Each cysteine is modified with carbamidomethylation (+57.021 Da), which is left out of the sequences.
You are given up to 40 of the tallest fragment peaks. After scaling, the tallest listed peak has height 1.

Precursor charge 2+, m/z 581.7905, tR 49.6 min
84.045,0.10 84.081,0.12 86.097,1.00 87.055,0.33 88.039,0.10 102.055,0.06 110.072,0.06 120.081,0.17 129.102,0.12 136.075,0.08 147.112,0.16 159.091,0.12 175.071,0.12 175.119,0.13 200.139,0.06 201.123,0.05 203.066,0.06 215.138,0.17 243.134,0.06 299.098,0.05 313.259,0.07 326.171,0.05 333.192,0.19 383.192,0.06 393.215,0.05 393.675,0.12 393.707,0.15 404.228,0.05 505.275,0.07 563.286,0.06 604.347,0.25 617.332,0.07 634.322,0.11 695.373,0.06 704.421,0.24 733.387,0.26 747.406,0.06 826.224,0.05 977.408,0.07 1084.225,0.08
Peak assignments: 147.112 y1, 333.192 y2, 404.228 y3, 505.275 y4, 604.347 y5, 733.387 y6, 203.066 b2, 129.102 y1-H2O, 299.098 b3-H2O, 88.039 a1, 175.071 a2, 201.123 int VT, 215.138 int LE-CO, 243.134 int LE, 84.045 immonium E-H2O, 84.081 immonium K-NH3, 86.097 immonium L/I, 87.055 immonium N, 102.055 immonium E, 159.091 immonium W
Likeliest peptide: DSNLEVTAWK 0.99
Molecular formula: C51H79N13O18
Monoisotopic mass: 1161.5666 Da
Bond coverage: 7 of 9
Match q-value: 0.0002
From protein: Galectin domain-containing protein (A0A3Q0KNB5)
Protein positions: 214-223
Species: Schistosoma mansoni
Neutral mass: 1161.566 Da
Residues the ladder does not order: D1-S2, N3-L4

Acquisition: Sampled organism(s): Schistosoma mansoni. Sample details: material: esophageal fragment of adult worm; time: adult, 45 days after mouse infection. The protease here was trypsin. What were the spectra measured on? Q Exactive HF.